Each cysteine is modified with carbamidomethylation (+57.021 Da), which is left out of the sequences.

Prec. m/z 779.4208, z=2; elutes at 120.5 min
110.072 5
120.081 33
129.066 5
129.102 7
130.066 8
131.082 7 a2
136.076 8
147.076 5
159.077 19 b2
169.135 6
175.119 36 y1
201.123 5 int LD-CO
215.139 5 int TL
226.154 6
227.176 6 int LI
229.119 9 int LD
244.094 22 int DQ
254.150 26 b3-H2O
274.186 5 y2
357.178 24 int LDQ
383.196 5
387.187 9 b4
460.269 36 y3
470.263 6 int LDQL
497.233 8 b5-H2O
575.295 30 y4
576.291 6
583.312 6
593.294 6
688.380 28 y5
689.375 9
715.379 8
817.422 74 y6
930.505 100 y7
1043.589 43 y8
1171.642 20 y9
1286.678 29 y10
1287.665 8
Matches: {"GTLDQLIELDWVR": "99%"}
Calculated mass: 1556.8199 Da
Precursor error: +4.6 ppm
Share of listed intensity explained: 81%
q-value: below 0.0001
Source protein: Condensin subunit ScpB (Pden_1866, A1B369)
Location: 132-144
Species: Paracoccus denitrificans
Precursor neutral mass: 1556.827 Da
Order not shown by the fragments: G1-T2

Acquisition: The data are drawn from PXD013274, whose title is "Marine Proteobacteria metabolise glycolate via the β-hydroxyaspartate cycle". Sample organism: Paracoccus denitrificans PD1222. Sample details: strain: PD1222; material: cells; time: mid-exponential phase; extract: SDS lysate, tryptic peptides (SP3). Protease for the digest: trypsin. Acquired on Q Exactive.